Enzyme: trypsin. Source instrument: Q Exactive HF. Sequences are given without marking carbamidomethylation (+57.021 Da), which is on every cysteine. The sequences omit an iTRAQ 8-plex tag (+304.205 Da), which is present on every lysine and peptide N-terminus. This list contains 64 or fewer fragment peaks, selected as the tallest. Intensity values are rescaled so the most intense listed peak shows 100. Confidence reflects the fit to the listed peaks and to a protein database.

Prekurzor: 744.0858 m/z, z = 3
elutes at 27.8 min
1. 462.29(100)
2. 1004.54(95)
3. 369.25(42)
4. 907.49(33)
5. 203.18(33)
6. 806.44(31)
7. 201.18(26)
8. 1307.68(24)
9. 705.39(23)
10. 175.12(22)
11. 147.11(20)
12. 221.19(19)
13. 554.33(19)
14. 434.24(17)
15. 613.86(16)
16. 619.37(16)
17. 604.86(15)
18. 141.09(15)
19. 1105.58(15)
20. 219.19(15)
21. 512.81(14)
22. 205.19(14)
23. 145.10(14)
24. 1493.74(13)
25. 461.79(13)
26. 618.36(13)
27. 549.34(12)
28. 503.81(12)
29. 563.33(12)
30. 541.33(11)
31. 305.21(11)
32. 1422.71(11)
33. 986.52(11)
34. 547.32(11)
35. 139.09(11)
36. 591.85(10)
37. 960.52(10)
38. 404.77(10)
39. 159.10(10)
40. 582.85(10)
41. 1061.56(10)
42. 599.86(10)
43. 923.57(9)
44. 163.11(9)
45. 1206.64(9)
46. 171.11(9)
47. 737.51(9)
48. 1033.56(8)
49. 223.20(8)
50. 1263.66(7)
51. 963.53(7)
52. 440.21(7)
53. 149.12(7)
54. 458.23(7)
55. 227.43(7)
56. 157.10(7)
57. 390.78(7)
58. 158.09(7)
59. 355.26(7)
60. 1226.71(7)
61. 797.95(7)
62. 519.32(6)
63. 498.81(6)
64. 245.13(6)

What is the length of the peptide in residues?
16 residues in total.

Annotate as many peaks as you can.
mz,ion
462.29,b3++
1004.54,y10
369.25,b1++
907.49,y9
806.44,y8
1307.68,y13
705.39,y7
175.12,y1
554.33,b5-H2O++
434.24,y4
613.86,b6++
604.86,b6-H2O++
1105.58,y11
512.81,b4++
1493.74,y15
618.36,y6
503.81,b4-H2O++
563.33,b5++
1422.71,y14
986.52,y10-H2O
547.32,y5
404.77,b2++
923.57,b3
1206.64,y12
737.51,b1
458.23,PTTSA internal
158.09,y1-NH3
1226.71,b6
797.95,b10-H2O++
245.13,y2-NH3

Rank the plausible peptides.
KADTTTPTTSAITASR (confident)

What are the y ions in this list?
y1, y4, y5, y6, y7, y8, y9, y10, y11, y12, y13, y14 and y15.

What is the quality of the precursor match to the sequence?
The m/z should be 744.0881 in theory, so the error is -3.1 ppm.

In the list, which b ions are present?
b1, b2, b3, b4, b5 and b6.

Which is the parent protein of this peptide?
Bromodomain containing 3 (A0A8C2NT11), residues 220 to 235 (other genes whose proteins hold it: 3).